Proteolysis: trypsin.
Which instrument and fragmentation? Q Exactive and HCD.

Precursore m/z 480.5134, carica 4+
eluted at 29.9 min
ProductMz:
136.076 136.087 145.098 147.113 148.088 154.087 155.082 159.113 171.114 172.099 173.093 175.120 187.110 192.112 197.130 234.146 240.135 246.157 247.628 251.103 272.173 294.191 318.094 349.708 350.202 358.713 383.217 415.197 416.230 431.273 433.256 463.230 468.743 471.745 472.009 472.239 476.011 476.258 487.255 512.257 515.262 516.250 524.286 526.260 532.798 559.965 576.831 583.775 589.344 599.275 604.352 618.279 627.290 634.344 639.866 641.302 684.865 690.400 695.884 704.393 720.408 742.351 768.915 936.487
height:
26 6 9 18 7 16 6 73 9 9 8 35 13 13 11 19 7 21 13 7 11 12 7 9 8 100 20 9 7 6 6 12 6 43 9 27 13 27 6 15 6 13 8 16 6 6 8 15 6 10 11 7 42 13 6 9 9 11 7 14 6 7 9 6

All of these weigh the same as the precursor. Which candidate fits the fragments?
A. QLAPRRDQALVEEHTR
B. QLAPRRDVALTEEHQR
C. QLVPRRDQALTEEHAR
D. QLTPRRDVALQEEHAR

Option C: QLVPRRDQALTEEHAR. Matching the b and y ions to the spectrum gives 2 for A, 2 for B, 14 for C and 10 for D.

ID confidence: confident, 99%
Peak assignments: 175.120 = y1, 246.157 = y2, 383.217 = y3, 192.112 = y3²⁺, 512.257 = y4, 641.302 = y5, 742.351 = y6, 559.965 = y14³⁺, 433.256 = b7²⁺, 532.798 = b9²⁺, 589.344 = b10²⁺, 639.866 = b11²⁺, 704.393 = b12²⁺, 768.915 = b13²⁺, 247.628 = y4-H2O²⁺, 524.286 = b9-NH3²⁺, 695.884 = b12-NH3²⁺, 476.011 = prec-H2O⁴⁺, 476.258 = prec-NH3⁴⁺